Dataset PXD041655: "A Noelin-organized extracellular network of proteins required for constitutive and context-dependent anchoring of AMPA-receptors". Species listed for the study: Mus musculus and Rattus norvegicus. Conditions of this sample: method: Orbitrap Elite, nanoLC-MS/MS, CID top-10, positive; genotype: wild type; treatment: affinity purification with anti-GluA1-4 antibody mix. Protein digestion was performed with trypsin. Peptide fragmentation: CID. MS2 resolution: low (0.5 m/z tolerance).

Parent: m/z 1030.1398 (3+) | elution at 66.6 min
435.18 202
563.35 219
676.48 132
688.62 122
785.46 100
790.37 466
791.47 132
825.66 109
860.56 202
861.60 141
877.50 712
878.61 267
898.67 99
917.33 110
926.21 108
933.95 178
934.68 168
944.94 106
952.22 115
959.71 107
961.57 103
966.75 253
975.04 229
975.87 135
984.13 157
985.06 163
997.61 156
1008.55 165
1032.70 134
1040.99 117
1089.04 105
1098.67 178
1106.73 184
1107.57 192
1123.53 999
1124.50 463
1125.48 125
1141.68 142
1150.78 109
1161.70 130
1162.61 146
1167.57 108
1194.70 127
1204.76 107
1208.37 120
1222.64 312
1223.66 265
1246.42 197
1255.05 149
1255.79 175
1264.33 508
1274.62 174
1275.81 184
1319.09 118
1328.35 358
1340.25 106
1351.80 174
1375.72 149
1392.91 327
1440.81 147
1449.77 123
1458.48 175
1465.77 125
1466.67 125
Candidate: LKEAQNTC[Propionamide]AMLTTFNEVDMSNIQEMR 0.65
Precursor neutral mass: 3087.398 Da
Annotated peaks: y3 at 435.18, y4 at 563.35, y6 at 790.37, y7 at 877.50, y8 at 1008.55, y9 at 1123.53, y10 at 1222.64, y11 at 1351.80, y12 at 1465.77, b7 at 785.46, b10 at 1161.70, b11 at 1274.62, b12 at 1375.72, b12 2+ at 688.62, b16 2+ at 933.95, b18 2+ at 1040.99, b19 2+ at 1106.73, y5 or y11 2+ at 676.48, y6 M+1 at 791.47, y7 M+1 at 878.61, y9 M+1 at 1124.50, y10 M+1 at 1223.66, y12 M+1 at 1466.67